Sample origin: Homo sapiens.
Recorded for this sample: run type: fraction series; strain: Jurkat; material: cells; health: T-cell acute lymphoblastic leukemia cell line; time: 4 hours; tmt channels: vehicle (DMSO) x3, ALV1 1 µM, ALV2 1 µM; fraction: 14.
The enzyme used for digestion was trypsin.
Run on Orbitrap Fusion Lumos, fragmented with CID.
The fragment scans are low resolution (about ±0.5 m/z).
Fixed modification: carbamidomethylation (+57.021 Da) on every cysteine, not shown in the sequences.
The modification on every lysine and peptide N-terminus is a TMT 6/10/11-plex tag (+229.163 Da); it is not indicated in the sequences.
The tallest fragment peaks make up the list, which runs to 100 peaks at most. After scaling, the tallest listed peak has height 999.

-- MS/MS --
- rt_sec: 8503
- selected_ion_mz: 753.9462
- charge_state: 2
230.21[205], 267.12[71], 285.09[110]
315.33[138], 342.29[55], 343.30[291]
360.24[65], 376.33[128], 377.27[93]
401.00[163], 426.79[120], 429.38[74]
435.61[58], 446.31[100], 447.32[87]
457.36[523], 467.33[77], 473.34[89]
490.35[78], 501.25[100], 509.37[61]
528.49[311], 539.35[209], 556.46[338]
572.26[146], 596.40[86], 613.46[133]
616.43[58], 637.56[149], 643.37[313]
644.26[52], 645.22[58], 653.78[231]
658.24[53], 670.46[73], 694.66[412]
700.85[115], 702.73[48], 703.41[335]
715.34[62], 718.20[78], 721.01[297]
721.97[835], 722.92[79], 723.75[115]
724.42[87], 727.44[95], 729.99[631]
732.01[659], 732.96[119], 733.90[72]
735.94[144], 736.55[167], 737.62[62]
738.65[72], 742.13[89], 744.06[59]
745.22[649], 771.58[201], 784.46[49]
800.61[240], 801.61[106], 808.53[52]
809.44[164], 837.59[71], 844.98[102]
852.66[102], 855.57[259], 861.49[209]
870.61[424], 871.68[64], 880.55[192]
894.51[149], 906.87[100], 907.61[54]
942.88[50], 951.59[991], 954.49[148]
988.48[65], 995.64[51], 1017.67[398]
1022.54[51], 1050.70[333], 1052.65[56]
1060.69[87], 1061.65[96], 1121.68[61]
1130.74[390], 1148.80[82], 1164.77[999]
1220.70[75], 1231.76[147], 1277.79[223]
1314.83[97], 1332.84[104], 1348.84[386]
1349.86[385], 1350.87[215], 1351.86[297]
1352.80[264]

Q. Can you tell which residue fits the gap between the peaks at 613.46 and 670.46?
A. Spacing 57.00 -> glycine (G), residue mass 57.02.

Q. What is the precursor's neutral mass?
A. From (m/z − 1.00728) × 2 we get 1505.878 Da.

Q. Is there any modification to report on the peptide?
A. The answer is no.

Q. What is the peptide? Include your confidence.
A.
1. LNVGGTVFLTTR (confidence 0.99)

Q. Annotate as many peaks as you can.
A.
m/z 377.27: y3
m/z 490.35: y4
m/z 637.56: y5
m/z 736.55: y6
m/z 837.59: y7
m/z 894.51: y8
m/z 951.59: y9
m/z 1050.70: y10
m/z 1164.77: y11
m/z 343.30: b1
m/z 457.36: b2
m/z 556.46: b3
m/z 613.46: b4
m/z 670.46: b5
m/z 771.58: b6
m/z 870.61: b7
m/z 1017.67: b8
m/z 1130.74: b9
m/z 1231.76: b10
m/z 1332.84: b11
m/z 360.24: y3-17
m/z 473.34: y4-17
m/z 467.33: y9-18^2
m/z 539.35: b3-17
m/z 596.40: b4-17
m/z 852.66: b7-18
m/z 1314.83: b11-18
m/z 315.33: a1
m/z 429.38: a2
m/z 528.49: a3
m/z 745.22: parent-18^2
m/z 737.62: y6+i
m/z 871.68: b7+i

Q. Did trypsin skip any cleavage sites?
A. None.

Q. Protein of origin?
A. BTB/POZ domain-containing protein KCTD17 (KCTD17, Q8N5Z5), residues 28 to 39.